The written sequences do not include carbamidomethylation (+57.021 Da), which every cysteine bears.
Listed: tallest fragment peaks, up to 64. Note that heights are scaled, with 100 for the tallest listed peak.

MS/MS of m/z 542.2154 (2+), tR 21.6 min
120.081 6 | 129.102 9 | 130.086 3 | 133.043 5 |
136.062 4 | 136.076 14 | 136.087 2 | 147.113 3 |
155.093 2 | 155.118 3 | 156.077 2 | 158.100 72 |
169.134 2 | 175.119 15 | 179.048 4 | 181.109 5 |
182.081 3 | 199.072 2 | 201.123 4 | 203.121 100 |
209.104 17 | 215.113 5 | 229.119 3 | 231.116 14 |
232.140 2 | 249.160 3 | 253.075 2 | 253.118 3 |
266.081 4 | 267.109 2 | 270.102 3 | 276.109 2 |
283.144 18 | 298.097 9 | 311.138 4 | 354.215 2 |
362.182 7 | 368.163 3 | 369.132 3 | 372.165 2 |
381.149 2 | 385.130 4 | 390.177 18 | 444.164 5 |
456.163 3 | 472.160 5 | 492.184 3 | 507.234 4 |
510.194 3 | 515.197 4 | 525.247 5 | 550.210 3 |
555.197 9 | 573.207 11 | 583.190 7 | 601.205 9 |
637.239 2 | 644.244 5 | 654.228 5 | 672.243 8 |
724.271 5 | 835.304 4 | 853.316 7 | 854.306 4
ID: MVESSCHAY
How sure: 98%
PTMs: only the fixed ones
Precursor error: +0.1 ppm
Intensity explained: 39%
Bonds covered: 7 of 8
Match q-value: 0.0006
Labelled peaks: 182.08 y1, 253.12 y2, 390.18 y3, 550.21 y4, 637.24 y5, 724.27 y6, 853.32 y7, 231.12 b2, 372.17 y3-H2O, 835.30 y7-H2O, 203.12 a2, 369.13 internal-CHA, 385.13 internal-SCH, 456.16 internal-SCHA, 472.16 internal-SSCH, 133.04 immonium C(cam), 136.08 immonium Y

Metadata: Species in the dataset: Candida albicans and Proteus mirabilis HI4320. Peptides were generated by digestion with trypsin. Mass spectrometer: Q Exactive HF.